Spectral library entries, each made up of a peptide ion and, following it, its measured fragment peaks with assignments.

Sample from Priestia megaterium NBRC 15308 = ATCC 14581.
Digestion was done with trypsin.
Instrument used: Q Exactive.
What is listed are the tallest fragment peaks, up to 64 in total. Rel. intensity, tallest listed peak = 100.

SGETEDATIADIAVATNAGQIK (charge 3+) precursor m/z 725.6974
- 171.112 = 11 "int AV"
- 173.092 = 9 "int AT"
- 173.128 = 17
- 175.119 = 8
- 186.088 = 27 "int NA"
- 187.071 = 17 "int GE"
- 193.097 = 17
- 197.128 = 9 "int TI-H2O"
- 201.123 = 19 "int DI-CO"
- 213.086 = 18 "int ET-H2O"
- 215.140 = 6 "int TI"
- 216.097 = 16 "int TN"
- 225.044 = 7
- 229.118 = 11 "int DI"
- 231.096 = 12 "int ET"
- 257.125 = 17 "int AGQ"
- 260.196 = 18 "y2"
- 270.108 = 16
- 274.103 = 17 "b3"
- 281.050 = 25
- 287.134 = 16 "int ATN"
- 299.062 = 92
- 300.154 = 20 "int IAD"
- 314.474 = 6
- 341.018 = 6
- 342.216 = 6
- 346.125 = 11 "int TED"
- 355.071 = 6
- 359.028 = 35
- 375.156 = 9 "b4"
- 381.138 = 7
- 383.192 = 11
- 392.716 = 7 "y8-H2O(2+)"
- 399.229 = 6
- 401.204 = 7 "int DATI"
- 415.035 = 11
- 422.208 = 6
- 445.277 = 48 "y4"
- 479.544 = 6
- 486.185 = 18 "b5-H2O"
- 516.314 = 24 "y5"
- 526.224 = 15
- 619.224 = 7 "b6"
- 630.356 = 44 "y6"
- 672.247 = 19 "b7-H2O"
- 690.254 = 18 "b7"
- 731.403 = 83 "y7"
- 755.283 = 19
- 773.295 = 37 "b8-H2O"
- 784.428 = 13 "y8-H2O"
- 791.304 = 11 "b8"
- 802.441 = 100 "y8"
- 868.361 = 18
- 883.508 = 7 "y9-H2O"
- 886.376 = 31 "b9-H2O"
- 901.510 = 50 "y9"
- 904.399 = 6 "b9"
- 954.537 = 7 "y10-H2O"
- 957.416 = 6 "b10-H2O"
- 972.545 = 16 "y10"
- 1072.440 = 17 "b11-H2O"
- 1090.456 = 49 "b11"
- 1176.962 = 11
Estimated confidence: 99%

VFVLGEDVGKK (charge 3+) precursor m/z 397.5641
- 84.045 = 2 "E-H2O immonium"
- 84.081 = 12 "K-NH3 immonium"
- 86.097 = 100 "L/I immonium"
- 91.055 = 1
- 102.055 = 2 "E immonium"
- 120.081 = 69 "F immonium"
- 128.107 = 2
- 129.102 = 22 "y1-H2O"
- 130.065 = 1
- 130.086 = 9 "y1-NH3"
- 136.076 = 13
- 143.118 = 7 "int LG-CO"
- 147.113 = 16 "y1"
- 159.076 = 1 "int GE-CO"
- 159.092 = 1
- 170.060 = 3
- 171.113 = 9 "int LG"
- 173.074 = 2
- 173.128 = 2
- 185.165 = 14 "int VL-CO"
- 186.124 = 7 "int GK"
- 187.071 = 2 "int GE"
- 187.107 = 1
- 201.069 = 4
- 213.159 = 3 "int VL"
- 219.080 = 2
- 219.149 = 36 "a2"
- 232.112 = 1
- 233.129 = 2
- 239.176 = 1
- 247.144 = 10 "b2"
- 249.159 = 3
- 250.122 = 8
- 260.106 = 2
- 261.123 = 2
- 275.208 = 2 "y2"
- 285.192 = 1 "int VGK"
- 289.156 = 1
- 294.179 = 2
- 302.098 = 4 "int GED"
- 329.162 = 7
- 332.229 = 6 "y3"
- 347.174 = 41
- 373.170 = 1
- 382.144 = 1
- 431.297 = 6 "y4"
- 492.227 = 2
- 510.238 = 8
- 546.323 = 3 "y5"
- 675.364 = 1 "y6"
- 680.343 = 10
- 732.388 = 11 "y7"
- 845.471 = 4 "y8"
Estimated confidence: 99%

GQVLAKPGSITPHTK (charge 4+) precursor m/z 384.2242
- 110.072 = 10 "H immonium"
- 115.087 = 2
- 120.081 = 13
- 124.039 = 3
- 127.087 = 4
- 129.066 = 20
- 129.102 = 100 "y1-H2O"
- 130.086 = 5 "y1-NH3"
- 136.076 = 3
- 141.066 = 8
- 147.112 = 5 "y1"
- 152.034 = 24
- 155.081 = 7
- 155.118 = 4
- 157.134 = 4
- 158.093 = 3 "a2"
- 166.061 = 3
- 169.061 = 35 "b2-NH3"
- 173.128 = 2
- 175.119 = 7
- 183.113 = 12
- 185.165 = 18
- 186.087 = 36 "b2"
- 195.112 = 2 "y5(3+)"
- 200.139 = 9
- 207.124 = 2
- 210.124 = 2
- 213.160 = 3
- 215.139 = 2
- 221.128 = 12
- 223.107 = 4
- 224.103 = 4 "int PGS-H2O"
- 230.150 = 4 "y2-H2O"
- 235.119 = 35
- 239.114 = 8
- 240.134 = 4
- 241.640 = 3 "y4(2+)"
- 242.113 = 6 "int PGS"
- 248.161 = 9 "y2"
- 251.103 = 3
- 285.156 = 2 "b3"
- 312.145 = 2
- 318.155 = 2 "int TPH-H2O"
- 325.187 = 2
- 327.202 = 4
- 336.165 = 5 "int TPH"
- 337.187 = 3
- 349.199 = 2
- 355.197 = 2 "int PGSI"
- 367.208 = 9 "y3-H2O"
- 368.171 = 6
- 370.208 = 2 "int KPGS"
- 373.254 = 5
- 446.251 = 2
- 464.261 = 12 "y4-H2O"
- 482.272 = 29 "y4"
- 545.303 = 12
- 565.309 = 3 "y5-H2O"
- 583.323 = 5 "y5"
- 783.435 = 3 "y7"
- 840.451 = 8 "y8"
- 885.477 = 4
- 919.500 = 13 "y9-H2O"
- 937.508 = 29 "y9"
Estimated confidence: 99%

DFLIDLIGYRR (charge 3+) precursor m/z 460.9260
- 103.055 = 1
- 112.087 = 5 "R-NH3 immonium"
- 116.071 = 2
- 120.081 = 45 "F immonium"
- 130.065 = 7
- 136.076 = 2 "Y immonium"
- 157.108 = 2 "y1-H2O"
- 158.092 = 3 "y1-NH3"
- 172.076 = 8
- 175.087 = 21
- 175.119 = 28 "y1"
- 183.113 = 2
- 190.086 = 6
- 199.180 = 24 "int LI-CO"
- 200.071 = 2
- 201.124 = 10 "int ID-CO"
- 217.097 = 13
- 218.081 = 2
- 227.175 = 7 "int LI"
- 229.118 = 9 "int ID"
- 232.139 = 2
- 233.163 = 2
- 235.107 = 100 "a2"
- 245.092 = 2 "b2-H2O"
- 261.086 = 2
- 263.102 = 18 "b2"
- 271.144 = 1
- 276.156 = 3 "y4(2+)"
- 303.144 = 2
- 324.189 = 2 "y5-NH3(2+)"
- 330.182 = 1
- 342.202 = 18 "int LID"
- 377.190 = 1 "int GYR"
- 380.234 = 2
- 380.729 = 1 "y6-NH3(2+)"
- 395.202 = 3
- 427.291 = 2
- 438.241 = 2 "y7-NH3(2+)"
- 473.258 = 1
- 490.278 = 2 "int IGYR"
- 491.268 = 4
- 508.287 = 3
- 534.278 = 17 "y4-NH3"
- 551.304 = 7 "y4"
- 603.359 = 2
- 604.360 = 2
- 621.368 = 5
- 647.361 = 5 "y5-NH3"
- 664.388 = 11 "y5"
- 717.435 = 2
- 736.400 = 3
- 742.437 = 3
- 760.445 = 2 "y6-NH3"
- 777.472 = 66 "y6"
- 832.461 = 2
- 850.481 = 1
- 875.467 = 4 "y7-NH3"
- 892.500 = 12 "y7"
- 962.559 = 1
- 1005.584 = 20 "y8"
- 1118.668 = 20 "y9"
Estimated confidence: 99%